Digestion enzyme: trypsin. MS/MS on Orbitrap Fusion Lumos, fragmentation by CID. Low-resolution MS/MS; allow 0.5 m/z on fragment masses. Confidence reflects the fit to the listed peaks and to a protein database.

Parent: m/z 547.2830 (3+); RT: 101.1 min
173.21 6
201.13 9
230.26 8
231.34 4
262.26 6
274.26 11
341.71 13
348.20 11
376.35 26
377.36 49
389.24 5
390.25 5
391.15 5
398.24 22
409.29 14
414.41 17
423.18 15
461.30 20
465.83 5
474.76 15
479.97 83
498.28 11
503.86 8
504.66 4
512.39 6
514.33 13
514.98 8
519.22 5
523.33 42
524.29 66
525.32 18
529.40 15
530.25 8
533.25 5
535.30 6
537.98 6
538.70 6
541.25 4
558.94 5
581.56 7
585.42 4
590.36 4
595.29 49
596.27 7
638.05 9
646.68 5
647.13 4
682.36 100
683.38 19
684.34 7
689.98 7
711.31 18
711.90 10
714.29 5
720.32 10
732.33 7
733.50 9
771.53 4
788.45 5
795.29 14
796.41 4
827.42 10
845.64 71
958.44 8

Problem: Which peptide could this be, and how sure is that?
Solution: SLM[Oxidation]ISPSILSADFSR (confident)

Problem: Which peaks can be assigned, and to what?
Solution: 173.21 is a2, 201.13 is b2, 262.26 is y2, 341.71 is y6^2+, 348.20 is b3, 389.24 is y7-H2O^2+, 398.24 is y7^2+, 409.29 is y3, 414.41 is b8-H2O^2+, 423.18 is b8^2+, 461.30 is b4, 479.97 is b9^2+, 498.28 is y9^2+, 514.33 is b10-H2O^2+, 523.33 is b10^2+, 524.29 is y4, 525.32 is y4 13C, 558.94 is b11^2+, 590.36 is y11^2+, 595.29 is y5, 596.27 is y5 13C, 638.05 is y12-H2O^2+, 647.13 is y12^2+, 682.36 is y6, 683.38 is y6 13C, 689.98 is b13^2+, 720.32 is y13^2+, 732.33 is b7, 733.50 is b14^2+, 845.64 is b8, 958.44 is b9

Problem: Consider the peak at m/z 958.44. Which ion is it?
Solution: The peak at m/z 958.44 is the ion b9, which here means the first 9 residues (SLMISPSIL), charge 1+.

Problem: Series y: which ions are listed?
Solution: y2, y3, y4, y5, y6, y7, y9, y11, y12 and y13.